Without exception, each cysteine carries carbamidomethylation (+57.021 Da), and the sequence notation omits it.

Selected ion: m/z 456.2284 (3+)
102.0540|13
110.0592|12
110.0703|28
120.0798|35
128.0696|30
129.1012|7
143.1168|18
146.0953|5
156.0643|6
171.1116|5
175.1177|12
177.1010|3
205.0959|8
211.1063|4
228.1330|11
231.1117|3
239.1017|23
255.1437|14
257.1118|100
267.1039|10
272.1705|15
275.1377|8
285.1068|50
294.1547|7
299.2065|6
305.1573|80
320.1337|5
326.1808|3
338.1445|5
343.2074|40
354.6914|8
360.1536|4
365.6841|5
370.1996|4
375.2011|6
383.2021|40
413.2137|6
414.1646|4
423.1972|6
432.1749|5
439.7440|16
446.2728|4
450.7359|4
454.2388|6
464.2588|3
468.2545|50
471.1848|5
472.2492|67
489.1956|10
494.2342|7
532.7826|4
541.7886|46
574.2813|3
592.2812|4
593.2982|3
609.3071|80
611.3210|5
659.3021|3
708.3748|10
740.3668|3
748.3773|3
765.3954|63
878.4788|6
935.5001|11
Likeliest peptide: [Delta:H(2)C(2)]-EEFGIGVHEAPR (0.90)
Modified residues: an acetaldehyde adduct on the N-terminus; Calculated monoisotopic mass: 1365.6677 Da; Precursor mass error: -3.2 ppm; Explained intensity: 88%; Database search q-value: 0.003; Observed mass: 1365.663 Da; Stretches of unproven order: none
Ions assigned: 175.1177 = y1+, 272.1705 = y2+, 343.2074 = y3+, 472.2492 = y4+, 609.3071 = y5+, 305.1573 = y5++, 708.3748 = y6+, 354.6914 = y6++, 765.3954 = y7+, 383.2021 = y7++, 878.4788 = y8+, 439.7440 = y8++, 935.5001 = y9+, 468.2545 = y9++, 541.7886 = y10++, 156.0643 = b1+, 285.1068 = b2+, 432.1749 = b3+, 489.1956 = b4+, 659.3021 = b6+, 255.1437 = y2-NH3+, 326.1808 = y3-NH3+, 454.2388 = y4-H2O+, 592.2812 = y5-NH3+, 748.3773 = y7-NH3+, 532.7826 = y10-H2O++, 414.1646 = b3-H2O+, 471.1848 = b4-H2O+, 128.0696 = a1+, 257.1118 = a2+, 143.1168 = internal GI-CO, 171.1116 = internal GI, 177.1010 = internal FG-CO, 205.0959 = internal FG, 228.1330 = internal GIG, 294.1547 = internal GVH, 320.1337 = internal HEA-H2O, 338.1445 = internal HEA, 375.2011 = internal FGIG, 423.1972 = internal GVHE, 102.0540 = imm(E), 110.0703 = imm(H), 120.0798 = imm(F)

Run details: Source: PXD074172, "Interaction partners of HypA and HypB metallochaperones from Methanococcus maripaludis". The analysed material came from Methanococcus maripaludis. The sample: material: Strep-Tactin affinity-purified protein complexes. The proteins had been digested by trypsin. Mass spectrometer used: Orbitrap Fusion Lumos.